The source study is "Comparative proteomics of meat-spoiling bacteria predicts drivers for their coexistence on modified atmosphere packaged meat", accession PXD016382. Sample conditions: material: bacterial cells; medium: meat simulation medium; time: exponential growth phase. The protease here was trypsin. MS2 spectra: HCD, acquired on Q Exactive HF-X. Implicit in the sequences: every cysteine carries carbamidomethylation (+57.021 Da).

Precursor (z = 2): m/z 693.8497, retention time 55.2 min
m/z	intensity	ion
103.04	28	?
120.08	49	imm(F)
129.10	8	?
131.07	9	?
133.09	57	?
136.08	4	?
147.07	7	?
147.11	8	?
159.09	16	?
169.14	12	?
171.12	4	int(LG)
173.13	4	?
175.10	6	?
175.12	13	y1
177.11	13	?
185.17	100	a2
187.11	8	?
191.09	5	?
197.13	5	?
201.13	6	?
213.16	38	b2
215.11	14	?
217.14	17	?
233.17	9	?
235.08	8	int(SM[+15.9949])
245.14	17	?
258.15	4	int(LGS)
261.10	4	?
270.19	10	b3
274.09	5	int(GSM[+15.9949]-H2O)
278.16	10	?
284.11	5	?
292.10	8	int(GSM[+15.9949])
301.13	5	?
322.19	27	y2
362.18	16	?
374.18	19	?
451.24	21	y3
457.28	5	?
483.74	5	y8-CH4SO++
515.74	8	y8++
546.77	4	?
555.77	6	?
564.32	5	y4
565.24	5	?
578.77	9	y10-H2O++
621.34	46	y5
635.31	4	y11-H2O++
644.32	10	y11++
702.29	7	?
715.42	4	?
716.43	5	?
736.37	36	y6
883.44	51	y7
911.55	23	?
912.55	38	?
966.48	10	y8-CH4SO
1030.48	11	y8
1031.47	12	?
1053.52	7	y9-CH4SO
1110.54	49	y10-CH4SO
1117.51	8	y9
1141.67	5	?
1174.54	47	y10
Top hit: VLGSM[+15.9949]FDGIEFR [0.99]
Modifications: oxidation on M5; Molecular formula: C62H95N15O19S; Error: +14.3 ppm; Share of listed intensity explained: 58%; Bonds covered: 11 of 11
Likely also present: VDFIWNATVSEIHGDDMK [z=3] - 147.11 [y1] | 215.11 [b2] | 278.16 [y2] | 362.18 [b3] | 565.24 [y5] | 702.29 [y6] | 1031.47 [y9]